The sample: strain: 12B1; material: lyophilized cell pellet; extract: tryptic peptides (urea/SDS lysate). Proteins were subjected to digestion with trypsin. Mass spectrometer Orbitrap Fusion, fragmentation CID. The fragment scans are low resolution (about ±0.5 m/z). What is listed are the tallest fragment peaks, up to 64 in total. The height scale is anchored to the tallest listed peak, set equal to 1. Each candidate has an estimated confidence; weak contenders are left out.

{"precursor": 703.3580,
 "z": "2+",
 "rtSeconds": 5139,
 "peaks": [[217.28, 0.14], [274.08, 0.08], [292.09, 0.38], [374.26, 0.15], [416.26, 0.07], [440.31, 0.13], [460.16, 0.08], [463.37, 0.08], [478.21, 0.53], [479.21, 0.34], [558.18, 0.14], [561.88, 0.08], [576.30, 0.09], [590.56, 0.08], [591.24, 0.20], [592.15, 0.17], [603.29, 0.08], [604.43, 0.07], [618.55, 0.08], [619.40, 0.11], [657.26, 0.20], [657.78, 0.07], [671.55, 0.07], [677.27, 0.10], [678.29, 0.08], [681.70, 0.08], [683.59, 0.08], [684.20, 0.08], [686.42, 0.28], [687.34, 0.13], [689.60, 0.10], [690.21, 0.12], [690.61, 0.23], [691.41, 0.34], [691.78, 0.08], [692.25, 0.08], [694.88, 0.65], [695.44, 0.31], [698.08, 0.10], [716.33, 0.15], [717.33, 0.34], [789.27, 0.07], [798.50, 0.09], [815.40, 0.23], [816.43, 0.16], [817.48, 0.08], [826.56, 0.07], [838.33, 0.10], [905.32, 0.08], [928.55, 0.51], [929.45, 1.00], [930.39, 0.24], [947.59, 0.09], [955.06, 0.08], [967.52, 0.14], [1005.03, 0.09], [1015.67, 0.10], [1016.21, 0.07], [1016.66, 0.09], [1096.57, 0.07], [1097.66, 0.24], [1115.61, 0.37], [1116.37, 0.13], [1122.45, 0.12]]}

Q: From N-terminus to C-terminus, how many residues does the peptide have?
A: Residues: 15.

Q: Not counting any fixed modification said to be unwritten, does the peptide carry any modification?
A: Negative.

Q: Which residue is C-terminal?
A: Glycine [G].

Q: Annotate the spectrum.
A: 292.09 [y(3) +SEG], 478.21 [y(5) +SV], 591.24 [y(6) +I], 690.21 [y(7) +V], 789.27 [y(8) +V], 416.26 [b(5)], 716.33 [b(8) +SNV], 815.40 [b(9) +V], 928.55 [b(10) +I], 1015.67 [b(11) +S], 274.08 [y(3)-H2O], 460.16 [y(5)-H2O], 1096.57 [b(12)-H2O], 1097.66 [b(12)-NH3], 816.43 [b(9) M+1]

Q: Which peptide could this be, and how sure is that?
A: TGVSASNVVISVSEG
Probability: 99%

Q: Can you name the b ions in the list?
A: b5, b8, b9, b10 and b11.